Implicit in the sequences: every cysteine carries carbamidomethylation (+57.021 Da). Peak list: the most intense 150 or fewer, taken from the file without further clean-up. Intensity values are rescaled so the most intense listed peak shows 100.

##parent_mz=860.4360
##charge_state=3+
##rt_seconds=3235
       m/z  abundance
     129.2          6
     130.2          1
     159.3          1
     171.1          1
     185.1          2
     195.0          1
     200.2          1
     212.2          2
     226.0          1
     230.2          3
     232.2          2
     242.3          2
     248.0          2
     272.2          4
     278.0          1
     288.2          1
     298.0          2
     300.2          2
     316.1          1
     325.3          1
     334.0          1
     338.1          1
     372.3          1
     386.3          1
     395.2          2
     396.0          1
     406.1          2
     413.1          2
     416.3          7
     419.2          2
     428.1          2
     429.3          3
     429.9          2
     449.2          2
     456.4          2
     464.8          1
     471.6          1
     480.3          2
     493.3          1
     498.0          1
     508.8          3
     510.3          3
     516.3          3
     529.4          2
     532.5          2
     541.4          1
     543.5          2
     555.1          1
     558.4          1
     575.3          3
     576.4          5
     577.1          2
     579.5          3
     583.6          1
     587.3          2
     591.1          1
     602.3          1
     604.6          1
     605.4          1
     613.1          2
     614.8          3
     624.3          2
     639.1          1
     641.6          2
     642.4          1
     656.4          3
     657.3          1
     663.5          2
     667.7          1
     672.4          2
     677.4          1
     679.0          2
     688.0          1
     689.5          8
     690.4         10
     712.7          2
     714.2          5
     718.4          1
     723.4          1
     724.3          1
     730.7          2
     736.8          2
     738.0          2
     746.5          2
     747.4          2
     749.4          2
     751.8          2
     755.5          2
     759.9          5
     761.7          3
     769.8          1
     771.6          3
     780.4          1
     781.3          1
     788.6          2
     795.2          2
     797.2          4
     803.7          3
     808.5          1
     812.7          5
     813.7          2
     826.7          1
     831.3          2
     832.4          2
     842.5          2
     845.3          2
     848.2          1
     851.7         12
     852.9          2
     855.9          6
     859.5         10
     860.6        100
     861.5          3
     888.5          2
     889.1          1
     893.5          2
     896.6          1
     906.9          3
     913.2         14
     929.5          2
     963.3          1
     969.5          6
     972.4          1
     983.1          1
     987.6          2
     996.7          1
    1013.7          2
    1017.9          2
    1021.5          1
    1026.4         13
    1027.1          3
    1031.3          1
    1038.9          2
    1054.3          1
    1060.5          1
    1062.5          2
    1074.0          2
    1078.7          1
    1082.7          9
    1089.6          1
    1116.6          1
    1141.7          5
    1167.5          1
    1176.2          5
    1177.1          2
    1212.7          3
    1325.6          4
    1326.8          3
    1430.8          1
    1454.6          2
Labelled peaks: {"278.0": "y2", "1013.7": "y8", "1141.7": "y10", "614.8": "y11^2", "1325.6": "y12", "663.5": "y12^2", "812.7": "y15^2", "855.9": "y16^2", "913.2": "y17^2", "969.5": "y18^2", "1026.4": "y19^2", "1082.7": "y20^2", "230.2": "b2", "416.3": "b3", "529.4": "b4", "755.5": "b6", "129.2": "y1-H2O", "159.3": "imm. W", "1326.8": "y12 M+1"}
Best hit: TKWIILNSPSNPSGAAYTRDEMK
Conf.: confident, 99%
Close rivals: none in contention
Mods: none
Formula: C113H179N31O36S
Calculated monoisotopic mass: 2578.2850 Da
Share of listed intensity explained: 20%
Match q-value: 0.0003
Neutral mass: 2578.286 Da

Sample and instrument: The sample originates from Methylorubrum extorquens PA1. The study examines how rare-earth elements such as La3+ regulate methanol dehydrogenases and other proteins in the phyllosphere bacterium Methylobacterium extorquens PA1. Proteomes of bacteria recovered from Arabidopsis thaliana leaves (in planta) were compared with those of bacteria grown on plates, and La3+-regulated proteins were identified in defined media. Sample conditions: strain: PA1; material: bacterial cells. Digest: trypsin. The spectra come from Orbitrap Fusion, and fragmentation was by HCD. Fragment masses are of low resolution, good to about 0.5 m/z.